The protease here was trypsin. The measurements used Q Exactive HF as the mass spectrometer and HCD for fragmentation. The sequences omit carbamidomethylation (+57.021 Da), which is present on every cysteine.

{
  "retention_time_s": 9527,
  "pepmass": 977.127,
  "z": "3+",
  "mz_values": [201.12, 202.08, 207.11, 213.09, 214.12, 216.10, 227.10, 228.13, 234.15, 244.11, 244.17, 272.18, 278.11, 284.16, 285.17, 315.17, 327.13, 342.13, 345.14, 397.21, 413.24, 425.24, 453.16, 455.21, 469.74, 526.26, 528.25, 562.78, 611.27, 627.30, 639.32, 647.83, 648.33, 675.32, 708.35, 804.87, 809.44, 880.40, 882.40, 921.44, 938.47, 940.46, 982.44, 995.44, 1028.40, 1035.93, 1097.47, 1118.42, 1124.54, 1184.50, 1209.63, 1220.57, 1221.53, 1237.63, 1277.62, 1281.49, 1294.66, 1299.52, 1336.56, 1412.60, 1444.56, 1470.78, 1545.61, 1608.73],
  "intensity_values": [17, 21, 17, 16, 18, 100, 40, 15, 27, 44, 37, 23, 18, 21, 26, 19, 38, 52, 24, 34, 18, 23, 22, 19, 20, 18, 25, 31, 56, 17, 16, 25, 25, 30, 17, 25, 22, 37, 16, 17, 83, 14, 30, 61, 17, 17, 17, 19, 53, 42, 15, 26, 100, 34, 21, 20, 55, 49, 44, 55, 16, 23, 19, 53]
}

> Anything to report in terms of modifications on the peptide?
Yes. The peptide carries the following: deamidation on N17.

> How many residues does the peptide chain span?
Residue count: 25.

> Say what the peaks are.
y2+	244.17
y6+	708.35
y8+	880.40
y9+	995.44
y11+	1221.53
y11++	611.27
y12+	1336.56
y23+++	882.40
b2+	285.17
b5+	639.32
b8+	938.47
b8++	469.74
b9+	1124.54
b9++	562.78
b10+	1237.63
b11+	1294.66
b11++	647.83
b8-NH3+	921.44
b11-NH3+	1277.62
internal DPE	342.13
internal IDPE	455.21
b11++ isotope	648.33

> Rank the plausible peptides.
{"QRPEQGLEWIGWIDPEN(deam)GDTEYAPK": "almost certain, 99%"}